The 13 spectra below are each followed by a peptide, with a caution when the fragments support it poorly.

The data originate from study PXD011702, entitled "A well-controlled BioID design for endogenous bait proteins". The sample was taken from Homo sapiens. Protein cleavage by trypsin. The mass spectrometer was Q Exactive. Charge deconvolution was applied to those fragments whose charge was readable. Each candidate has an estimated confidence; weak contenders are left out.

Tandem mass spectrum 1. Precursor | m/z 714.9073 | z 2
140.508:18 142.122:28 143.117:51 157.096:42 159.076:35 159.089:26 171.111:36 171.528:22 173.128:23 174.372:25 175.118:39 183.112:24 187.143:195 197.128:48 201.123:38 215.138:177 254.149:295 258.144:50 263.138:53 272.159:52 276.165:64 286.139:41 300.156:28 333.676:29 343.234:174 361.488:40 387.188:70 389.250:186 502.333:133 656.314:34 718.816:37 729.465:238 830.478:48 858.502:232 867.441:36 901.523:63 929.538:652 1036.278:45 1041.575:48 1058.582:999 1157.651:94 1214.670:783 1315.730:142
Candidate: ITGVEAENLLLTR
Assignment confidence: 0.99
Not ruled out: none close
Theoretical neutral mass: 1427.7984 Da | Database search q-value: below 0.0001 | Species: Homo sapiens
Fragment assignments: 175.12: y1, 276.17: y2, 389.25: y3, 502.33: y4, 729.47: y6, 858.50: y7, 929.54: y8, 1058.58: y9, 1157.65: y10, 1214.67: y11, 1315.73: y12, 215.14: b2, 272.16: b3, 197.13: b2-H2O, 254.15: b3-H2O, 187.14: a2, 157.10: internal GV, 159.08: internal TG, 258.14: internal TGV, 286.14: internal GVE, 300.16: internal VEA, 387.19: internal TGVE

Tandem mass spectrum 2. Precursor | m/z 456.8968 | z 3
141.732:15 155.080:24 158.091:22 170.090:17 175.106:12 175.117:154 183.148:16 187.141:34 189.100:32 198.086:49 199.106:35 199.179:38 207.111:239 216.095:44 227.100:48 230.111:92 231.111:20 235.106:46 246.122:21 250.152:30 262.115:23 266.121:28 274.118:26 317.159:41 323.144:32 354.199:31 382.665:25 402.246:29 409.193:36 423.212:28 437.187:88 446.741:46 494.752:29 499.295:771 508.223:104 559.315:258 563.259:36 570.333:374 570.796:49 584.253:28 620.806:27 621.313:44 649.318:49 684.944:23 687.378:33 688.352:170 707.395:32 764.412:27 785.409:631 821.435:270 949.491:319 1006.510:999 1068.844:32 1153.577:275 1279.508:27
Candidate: AGSFGGAGGHAPGVAR
Assignment confidence: 0.99
Not ruled out: none close
Theoretical neutral mass: 1367.6694 Da | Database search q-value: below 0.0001 | Species: Homo sapiens
Fragment assignments: 175.12: y1, 402.25: y4, 499.30: y5, 250.15: y5++, 570.33: y6, 707.40: y7, 354.20: y7++, 764.41: y8, 821.44: y9, 446.74: y10++, 949.49: y11, 1006.51: y12, 1153.58: y13, 620.81: y14++, 649.32: y15++, 216.10: b3, 158.09: y1-NH3, 198.09: b3-H2O, 155.08: internal PG, 207.11: internal SF-CO, 235.11: internal SF, 262.12: internal FGG, 266.12: internal GHA, 323.14: internal AGGH

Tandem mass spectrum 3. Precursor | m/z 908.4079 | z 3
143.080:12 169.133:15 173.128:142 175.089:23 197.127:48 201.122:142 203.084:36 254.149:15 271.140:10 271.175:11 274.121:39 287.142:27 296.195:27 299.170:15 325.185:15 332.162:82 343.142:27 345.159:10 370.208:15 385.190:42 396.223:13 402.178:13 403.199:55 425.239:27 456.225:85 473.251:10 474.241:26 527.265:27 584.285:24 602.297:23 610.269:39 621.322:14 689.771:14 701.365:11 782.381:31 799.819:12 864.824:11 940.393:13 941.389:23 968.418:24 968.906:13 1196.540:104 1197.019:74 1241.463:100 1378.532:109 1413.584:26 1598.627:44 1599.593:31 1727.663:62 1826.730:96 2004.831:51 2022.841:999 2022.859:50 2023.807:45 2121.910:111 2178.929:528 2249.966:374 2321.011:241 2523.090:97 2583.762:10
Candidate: SIMAAAGVPVVEGYHGEDQSDQC(cys)LK
Assignment confidence: 0.85
Not ruled out: none close
Theoretical neutral mass: 2722.2037 Da | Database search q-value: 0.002 | Species: Homo sapiens
Fragment assignments: 610.27: y4, 940.39: y7, 1241.46: y10, 1378.53: y11, 689.77: y11++, 1598.63: y13, 799.82: y13++, 1727.66: y14, 1826.73: y15, 2022.86: y17, 2121.91: y18, 2178.93: y19, 2249.97: y20, 2321.01: y21, 1196.54: y22++, 2523.09: y23, 201.12: b2, 332.16: b3, 403.20: b4, 474.24: b5, 602.30: b7, 701.37: b8, 2004.83: y17-H2O, 385.19: b4-H2O, 456.23: b5-H2O, 527.27: b6-H2O, 584.29: b7-H2O, 173.13: a2, 143.08: internal AA, 169.13: internal VP-CO, 175.09: internal MA-CO, 197.13: internal VP, 203.08: internal MA, 254.15: internal GVP, 271.14: internal AAAG, 274.12: internal MAA, 296.20: internal VPV, 299.17: internal AAGV, 325.19: internal AGVP, 345.16: internal MAAA, 425.24: internal PVVE

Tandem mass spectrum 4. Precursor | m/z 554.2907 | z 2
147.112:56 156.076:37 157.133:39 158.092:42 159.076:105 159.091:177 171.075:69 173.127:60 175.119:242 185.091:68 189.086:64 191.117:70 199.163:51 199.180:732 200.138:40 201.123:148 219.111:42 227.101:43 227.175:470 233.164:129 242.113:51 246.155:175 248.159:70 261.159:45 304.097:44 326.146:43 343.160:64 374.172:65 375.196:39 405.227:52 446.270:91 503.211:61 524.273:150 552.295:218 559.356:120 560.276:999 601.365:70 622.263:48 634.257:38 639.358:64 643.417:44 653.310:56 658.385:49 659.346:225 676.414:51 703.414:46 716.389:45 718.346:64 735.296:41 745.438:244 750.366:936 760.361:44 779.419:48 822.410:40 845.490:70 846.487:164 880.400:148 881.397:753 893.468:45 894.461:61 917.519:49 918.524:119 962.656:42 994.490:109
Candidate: IIMPEFETK
Assignment confidence: 0.99
Not ruled out: none close
Theoretical neutral mass: 1106.5682 Da | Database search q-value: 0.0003 | Species: Homo sapiens
Fragment assignments: 147.11: y1, 248.16: y2, 524.27: y4, 653.31: y5, 750.37: y6, 881.40: y7, 994.49: y8, 227.18: b2, 199.18: a2, 374.17: internal PEF, 503.21: internal PEFE

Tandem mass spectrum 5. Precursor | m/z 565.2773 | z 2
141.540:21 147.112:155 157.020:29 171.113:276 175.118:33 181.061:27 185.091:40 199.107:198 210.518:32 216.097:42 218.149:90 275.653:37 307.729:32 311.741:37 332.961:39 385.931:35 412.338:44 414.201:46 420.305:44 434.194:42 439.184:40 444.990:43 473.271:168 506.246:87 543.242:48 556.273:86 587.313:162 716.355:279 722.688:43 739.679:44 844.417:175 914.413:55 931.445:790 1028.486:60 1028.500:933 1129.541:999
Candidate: TPSQENGPTAK
Assignment confidence: 0.99
Not ruled out: none close
Theoretical neutral mass: 1128.5411 Da | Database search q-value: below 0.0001 | Species: Homo sapiens
Fragment assignments: 147.11: y1, 218.15: y2, 473.27: y5, 587.31: y6, 716.36: y7, 844.42: y8, 931.45: y9, 1028.50: y10, 199.11: b2, 414.20: b4, 543.24: b5, 914.41: y9-NH3, 171.11: a2, 556.27: parent-H2O++, 1129.54: parent, 185.09: internal PS, 216.10: internal SQ

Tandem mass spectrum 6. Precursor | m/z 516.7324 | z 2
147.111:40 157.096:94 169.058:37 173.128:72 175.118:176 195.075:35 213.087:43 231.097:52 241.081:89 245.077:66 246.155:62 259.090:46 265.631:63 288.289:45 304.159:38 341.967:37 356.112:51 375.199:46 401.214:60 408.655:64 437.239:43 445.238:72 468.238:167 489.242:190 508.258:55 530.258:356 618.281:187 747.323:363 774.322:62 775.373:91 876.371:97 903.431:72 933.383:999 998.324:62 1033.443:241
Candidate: VGEEENEAR
Assignment confidence: 0.99
Not ruled out: none close
Theoretical neutral mass: 1031.4520 Da | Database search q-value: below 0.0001 | Species: Homo sapiens
Fragment assignments: 175.12: y1, 246.16: y2, 375.20: y3, 489.24: y4, 618.28: y5, 747.32: y6, 876.37: y7, 933.38: y8, 157.10: b2, 231.10: internal EE-CO, 241.08: internal EE-H2O, 259.09: internal EE

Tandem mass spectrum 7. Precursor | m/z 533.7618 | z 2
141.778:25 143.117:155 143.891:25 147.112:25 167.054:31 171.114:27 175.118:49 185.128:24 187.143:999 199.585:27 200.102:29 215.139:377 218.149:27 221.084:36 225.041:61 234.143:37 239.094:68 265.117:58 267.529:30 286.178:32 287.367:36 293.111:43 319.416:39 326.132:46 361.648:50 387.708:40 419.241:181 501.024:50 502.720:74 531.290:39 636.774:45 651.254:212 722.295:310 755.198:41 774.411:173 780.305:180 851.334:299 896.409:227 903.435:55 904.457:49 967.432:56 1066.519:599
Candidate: VADSYAQNAK
Assignment confidence: 0.70
Not ruled out: none close
Fragment assignments: 147.11: y1, 218.15: y2, 531.29: y5, 896.41: y8, 967.43: y9, 171.11: b2, 143.12: a2, 1066.52: parent

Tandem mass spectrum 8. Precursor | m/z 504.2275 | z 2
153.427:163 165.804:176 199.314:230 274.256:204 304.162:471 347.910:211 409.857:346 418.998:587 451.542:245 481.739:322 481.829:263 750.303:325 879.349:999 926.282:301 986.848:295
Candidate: KEMEADER
Assignment confidence: 0.85
Not ruled out: none close
Theoretical neutral mass: 1006.4390 Da | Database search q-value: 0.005 | Species: Homo sapiens
Fragment assignments: 304.16: y2, 750.30: y6, 879.35: y7

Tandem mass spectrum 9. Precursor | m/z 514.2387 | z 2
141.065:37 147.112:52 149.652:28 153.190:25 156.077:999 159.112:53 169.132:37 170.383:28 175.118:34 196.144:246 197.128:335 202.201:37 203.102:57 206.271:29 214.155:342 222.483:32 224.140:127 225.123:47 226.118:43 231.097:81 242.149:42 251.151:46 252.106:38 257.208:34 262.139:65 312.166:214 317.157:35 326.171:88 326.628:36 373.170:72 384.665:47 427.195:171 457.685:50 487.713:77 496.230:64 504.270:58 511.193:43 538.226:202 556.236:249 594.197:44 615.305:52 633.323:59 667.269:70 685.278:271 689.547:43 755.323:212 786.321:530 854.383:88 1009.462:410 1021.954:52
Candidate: QLTEEDGVH
Assignment confidence: 0.99
Not ruled out: none close
Theoretical neutral mass: 1026.4618 Da | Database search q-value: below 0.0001 | Species: Homo sapiens
Fragment assignments: 156.08: y1, 312.17: y3, 427.20: y4, 556.24: y5, 685.28: y6, 786.32: y7, 242.15: b2, 538.23: y5-H2O, 667.27: y6-H2O, 384.67: y7-H2O++, 224.14: b2-H2O, 225.12: b2-NH3, 326.17: b3-NH3, 755.32: b7-H2O, 854.38: b8-H2O, 214.16: a2, 203.10: internal TE-CO, 231.10: internal TE

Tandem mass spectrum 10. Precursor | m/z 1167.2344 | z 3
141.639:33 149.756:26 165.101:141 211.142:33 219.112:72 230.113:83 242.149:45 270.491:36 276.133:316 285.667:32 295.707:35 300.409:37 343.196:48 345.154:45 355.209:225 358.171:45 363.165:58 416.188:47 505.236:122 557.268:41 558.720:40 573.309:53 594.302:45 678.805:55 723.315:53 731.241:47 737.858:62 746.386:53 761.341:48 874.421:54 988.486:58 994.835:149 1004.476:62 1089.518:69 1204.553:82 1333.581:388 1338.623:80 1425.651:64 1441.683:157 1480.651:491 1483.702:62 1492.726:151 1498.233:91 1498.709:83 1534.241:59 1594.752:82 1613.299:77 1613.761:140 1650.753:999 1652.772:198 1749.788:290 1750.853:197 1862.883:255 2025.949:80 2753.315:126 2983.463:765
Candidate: FQSAAIGALQEASEAYLVGLFEDTNLC(cys)AIHAK
Assignment confidence: 0.85
Not ruled out: none close
Theoretical neutral mass: 3498.6799 Da | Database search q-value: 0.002 | Species: Homo sapiens
Fragment assignments: 355.21: y3, 761.34: y6, 874.42: y7, 988.49: y8, 1089.52: y9, 1204.55: y10, 1333.58: y11, 1480.65: y12, 1650.75: y14, 1862.88: y16, 2025.95: y17, 1441.68: y26++, 1498.23: y27++, 276.13: b2, 363.17: b3, 505.24: b5, 746.39: b8, 1750.85: b17, 1004.48: y17-H2O++, 345.15: b3-H2O, 416.19: b4-H2O, 230.11: internal SAA, 242.15: internal LQ, 343.20: internal SAAI, 358.17: internal QSAA

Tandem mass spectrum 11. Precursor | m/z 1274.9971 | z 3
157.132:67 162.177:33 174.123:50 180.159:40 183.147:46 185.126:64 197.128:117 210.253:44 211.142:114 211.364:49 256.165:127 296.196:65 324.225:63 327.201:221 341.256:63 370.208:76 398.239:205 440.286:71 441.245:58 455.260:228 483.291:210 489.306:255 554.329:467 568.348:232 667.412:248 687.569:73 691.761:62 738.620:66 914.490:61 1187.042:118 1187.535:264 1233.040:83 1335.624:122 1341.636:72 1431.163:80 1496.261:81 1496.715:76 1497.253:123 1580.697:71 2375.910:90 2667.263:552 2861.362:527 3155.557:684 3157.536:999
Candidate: AIAIAAGVPVVPGTDAPITSLHEAHEFSNTYGFPIIF
Assignment confidence: 0.60
Not ruled out: none close
Fragment assignments: 489.31: y4, 2861.36: y26, 185.13: b2, 256.17: b3, 440.29: b5, 568.35: b7, 667.41: b8, 157.13: a2, 296.20: internal VPV, 324.23: internal PII, 327.20: internal AIAA

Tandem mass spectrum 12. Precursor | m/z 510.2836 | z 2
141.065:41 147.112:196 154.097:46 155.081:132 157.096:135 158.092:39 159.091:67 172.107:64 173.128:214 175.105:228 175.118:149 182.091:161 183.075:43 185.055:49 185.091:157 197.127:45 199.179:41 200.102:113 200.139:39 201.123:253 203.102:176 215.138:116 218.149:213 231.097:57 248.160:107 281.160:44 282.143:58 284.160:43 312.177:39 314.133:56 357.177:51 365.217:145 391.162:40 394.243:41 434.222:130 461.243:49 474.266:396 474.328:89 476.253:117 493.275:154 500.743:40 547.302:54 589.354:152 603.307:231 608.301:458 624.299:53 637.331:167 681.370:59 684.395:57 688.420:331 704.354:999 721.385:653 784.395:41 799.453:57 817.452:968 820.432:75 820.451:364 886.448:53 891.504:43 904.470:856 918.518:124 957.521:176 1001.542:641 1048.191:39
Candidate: TTEVDLLTK
Assignment confidence: 0.99
Not ruled out: none close
Theoretical neutral mass: 1018.5546 Da | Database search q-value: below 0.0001 | Species: Homo sapiens
Fragment assignments: 147.11: y1, 248.16: y2, 474.33: y4, 589.35: y5, 688.42: y6, 918.52: y8, 203.10: b2, 799.45: y7-H2O, 185.09: b2-H2O, 314.13: b3-H2O, 175.11: a2

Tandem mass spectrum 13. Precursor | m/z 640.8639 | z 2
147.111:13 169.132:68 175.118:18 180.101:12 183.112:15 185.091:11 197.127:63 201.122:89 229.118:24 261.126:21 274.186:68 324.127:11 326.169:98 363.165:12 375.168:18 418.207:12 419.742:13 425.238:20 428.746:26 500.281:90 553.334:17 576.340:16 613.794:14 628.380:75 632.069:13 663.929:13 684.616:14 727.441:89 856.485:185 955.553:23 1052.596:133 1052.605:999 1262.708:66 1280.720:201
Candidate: not identified